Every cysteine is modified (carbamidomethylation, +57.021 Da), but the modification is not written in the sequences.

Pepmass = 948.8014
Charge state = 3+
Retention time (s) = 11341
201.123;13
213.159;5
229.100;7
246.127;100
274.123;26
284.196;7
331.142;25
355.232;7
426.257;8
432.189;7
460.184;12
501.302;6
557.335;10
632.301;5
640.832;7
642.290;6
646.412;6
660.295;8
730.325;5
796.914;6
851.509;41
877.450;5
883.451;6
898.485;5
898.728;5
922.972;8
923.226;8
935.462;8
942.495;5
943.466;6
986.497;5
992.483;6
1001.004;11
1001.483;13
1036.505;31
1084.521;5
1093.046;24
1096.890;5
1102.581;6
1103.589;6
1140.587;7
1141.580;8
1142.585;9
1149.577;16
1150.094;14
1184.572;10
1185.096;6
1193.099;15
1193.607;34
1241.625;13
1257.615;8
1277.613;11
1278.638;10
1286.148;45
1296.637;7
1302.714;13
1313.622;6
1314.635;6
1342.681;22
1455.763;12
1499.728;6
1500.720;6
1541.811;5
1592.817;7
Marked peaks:
ion	m/z
y5	501.302
y8 +PPR	851.509
y8^2+	426.257
y10 +CE	1140.587
y11 +T	1241.625
y12 +T	1342.681
y13 +L	1455.763
y14 +H	1592.817
y14^2+	796.914
y16^2+ +YN	935.462
y17^2+ +M	1001.004
y18^2+ +A	1036.505
y19^2+ +L	1093.046
y20^2+ +L	1149.577
y21^2+ +S	1193.099
y22^2+ +E	1257.615
y23^2+ +G	1286.148
b2 +CL	274.123
b3 +G	331.142
b4 +E	460.184
b6 +SL	660.295
y17-NH3^2+	992.483
y19-NH3^2+	1084.521
y21-NH3^2+	1184.572
y23-NH3^2+	1277.613
b6-H2O	642.290
a2	246.127
a4	432.189
int. SL	201.123
y21^2+ 13C	1193.607
Match: CLGESLLAMYNHLTTCEPPRPSLGK
Chance of being right: 99%
PTMs: only the fixed ones
Formula: C122H198N34O38S3
Precursor mass error: +1.9 ppm
Matched intensity: 69%

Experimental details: The biological material was derived from Homo sapiens. Recorded for this sample: strain: LoVo. Enzyme used for proteolysis: trypsin. Precursors were fragmented using HCD.